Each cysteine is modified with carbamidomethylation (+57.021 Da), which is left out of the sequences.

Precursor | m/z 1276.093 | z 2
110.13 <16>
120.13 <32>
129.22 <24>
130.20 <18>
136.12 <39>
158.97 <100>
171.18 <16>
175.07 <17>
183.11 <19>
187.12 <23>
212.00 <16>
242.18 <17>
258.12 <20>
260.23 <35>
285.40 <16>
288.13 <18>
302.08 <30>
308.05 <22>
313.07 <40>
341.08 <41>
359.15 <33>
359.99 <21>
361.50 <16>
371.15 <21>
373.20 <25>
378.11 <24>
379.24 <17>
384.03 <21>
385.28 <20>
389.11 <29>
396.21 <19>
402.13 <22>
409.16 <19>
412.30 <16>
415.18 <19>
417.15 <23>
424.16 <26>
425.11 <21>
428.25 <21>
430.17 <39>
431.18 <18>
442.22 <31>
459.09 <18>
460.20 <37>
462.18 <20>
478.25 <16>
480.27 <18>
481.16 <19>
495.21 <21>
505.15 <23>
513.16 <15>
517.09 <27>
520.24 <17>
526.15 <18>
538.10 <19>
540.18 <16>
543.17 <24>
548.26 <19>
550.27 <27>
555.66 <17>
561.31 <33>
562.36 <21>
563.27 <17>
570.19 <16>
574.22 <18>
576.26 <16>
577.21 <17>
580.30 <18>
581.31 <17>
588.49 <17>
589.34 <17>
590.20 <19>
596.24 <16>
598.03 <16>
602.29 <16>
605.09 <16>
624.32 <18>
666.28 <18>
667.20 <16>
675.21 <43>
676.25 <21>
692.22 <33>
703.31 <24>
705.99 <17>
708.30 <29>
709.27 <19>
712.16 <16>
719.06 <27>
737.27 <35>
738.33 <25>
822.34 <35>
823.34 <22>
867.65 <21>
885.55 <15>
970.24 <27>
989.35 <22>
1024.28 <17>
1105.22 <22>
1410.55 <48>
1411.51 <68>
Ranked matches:
1. GDWASGYFGTVPNTEFFNTAELK (prob. 0.99)
PTMs: none
Molecular formula: C118H163N27O37
Explained intensity: 35%
Bonds covered: 12 of 22
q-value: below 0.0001
Protein: Putative virion structural protein 14 (SPN3US_0147, G5DEP0)
Location: 98-120
Protein's organism: Salmonella phage
Order not shown by the fragments: G1-W3, F8-V11, P12-F16, L22-K23
Assignments: {"158.97": "Imm-W", "1410.55": "y12", "675.21": "y6", "341.08": "b3-H2O", "136.12": "Imm-Y", "430.17": "b4", "460.20": "y4", "737.27": "b7", "822.34": "y7", "260.23": "y2", "359.15": "b3", "561.31": "y5", "120.13": "Imm-F", "442.22": "y4-H2O", "389.11": "y3", "517.09": "b5", "719.06": "b7-H2O", "402.13": "a4", "823.34": "y7 M+1", "371.15": "y3-H2O", "676.25": "y6 M+1", "574.22": "b6", "705.99": "y12^2", "1024.28": "b10-H2O", "242.18": "y2-H2O"}

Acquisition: The sample derives from Salmonella phage SPN3US. Recorded for this sample: material: cells; medium: M9CA medium with glucose. The sample was digested using trypsin. Source instrument: Orbitrap Fusion Lumos. Fragment masses are of low resolution, good to about 0.5 m/z.